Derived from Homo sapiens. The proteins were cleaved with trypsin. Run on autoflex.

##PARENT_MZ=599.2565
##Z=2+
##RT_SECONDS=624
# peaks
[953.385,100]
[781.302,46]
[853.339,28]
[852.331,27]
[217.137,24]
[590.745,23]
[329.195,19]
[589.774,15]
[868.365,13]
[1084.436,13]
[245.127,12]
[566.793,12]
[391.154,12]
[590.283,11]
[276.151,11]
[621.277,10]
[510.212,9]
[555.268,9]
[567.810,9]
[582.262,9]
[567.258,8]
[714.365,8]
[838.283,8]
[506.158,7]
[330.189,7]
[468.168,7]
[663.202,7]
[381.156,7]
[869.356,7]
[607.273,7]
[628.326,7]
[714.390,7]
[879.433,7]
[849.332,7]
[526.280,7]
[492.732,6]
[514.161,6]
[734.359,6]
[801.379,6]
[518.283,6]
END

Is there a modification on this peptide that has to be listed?
Yes (carbamidomethylation on C5).

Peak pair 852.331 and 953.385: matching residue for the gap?
The step is 101.054; threonine (T) has residue mass 101.048 and matches it.

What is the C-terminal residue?
Lysine, written K.

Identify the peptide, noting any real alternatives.
IMTAC[Carbamidomethyl]SEEEK
Estimated probability: 99%

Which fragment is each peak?
276.151: y2 +EK, 621.277: y5 +SEE, 781.302: y6 +C[Carbamidomethyl], 391.154: y6 2+, 852.331: y7 +A, 953.385: y8 +T, 1084.436: y9 +M, 245.127: b2 +IM, 217.137: a2, 590.745: p-NH3 2+, 853.339: y7 M+1